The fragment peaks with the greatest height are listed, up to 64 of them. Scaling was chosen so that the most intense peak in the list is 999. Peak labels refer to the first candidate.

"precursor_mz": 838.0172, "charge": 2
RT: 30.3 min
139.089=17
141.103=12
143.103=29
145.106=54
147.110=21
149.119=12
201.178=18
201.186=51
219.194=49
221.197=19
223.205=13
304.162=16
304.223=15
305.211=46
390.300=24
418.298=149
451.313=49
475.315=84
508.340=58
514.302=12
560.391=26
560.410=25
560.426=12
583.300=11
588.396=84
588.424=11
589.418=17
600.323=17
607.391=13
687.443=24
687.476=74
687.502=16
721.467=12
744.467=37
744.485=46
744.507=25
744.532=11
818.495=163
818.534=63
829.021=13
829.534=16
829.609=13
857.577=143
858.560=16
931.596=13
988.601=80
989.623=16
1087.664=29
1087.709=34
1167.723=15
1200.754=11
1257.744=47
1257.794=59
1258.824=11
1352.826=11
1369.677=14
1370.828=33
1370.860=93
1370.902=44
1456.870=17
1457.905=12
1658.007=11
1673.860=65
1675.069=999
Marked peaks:
| m/z | ion |
|---|---|
| 451.313 | y1 +K[iTRAQ8plex] |
| 508.340 | y2 +G |
| 607.391 | y3 +V |
| 721.467 | y4 +N |
| 818.495 | y5 +P |
| 931.596 | y6 +L |
| 988.601 | y7 +G |
| 1087.664 | y8 +V |
| 1200.754 | y9 +I |
| 1257.794 | y10 +G |
| 418.298 | b1 +[iTRAQ8plex]-I |
| 475.315 | b2 +G |
| 588.396 | b3 +I |
| 687.476 | b4 +V |
| 744.485 | b5 +G |
| 857.577 | b6 +L |
| 1167.723 | b9 +PNV |
| 390.300 | a1 |
| 560.410 | a3 |
| 829.021 | parent-18^2 |
| 829.534 | parent-17^2 |
| 1675.069 | parent |
| 305.211 | cleaved tag |
Best candidate: [iTRAQ8plex]-IGIVGLPNVGK[iTRAQ8plex] (prob. 99%)
Modified residues: an iTRAQ 8-plex tag on the N-terminus and an iTRAQ 8-plex tag on K11
Explained intensity: 68%
Backbone bonds with an ion: 10 of 10
Source protein: Obg-like ATPase 1 (Ahy_B04g069871, A0A444ZDX5)
Neutral mass: 1674.020 Da
Order not fixed by the main ion series: none

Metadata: The biological material was derived from Arachis hypogaea. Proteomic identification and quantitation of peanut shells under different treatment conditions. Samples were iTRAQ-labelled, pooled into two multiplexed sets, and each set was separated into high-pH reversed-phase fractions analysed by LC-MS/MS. Sample conditions: run type: fraction series; material: shell; extract: high-pH reversed-phase peptide fraction; itraq channels: mixed treatment conditions. Cleavage enzyme: trypsin. Instrument used: TripleTOF 5600.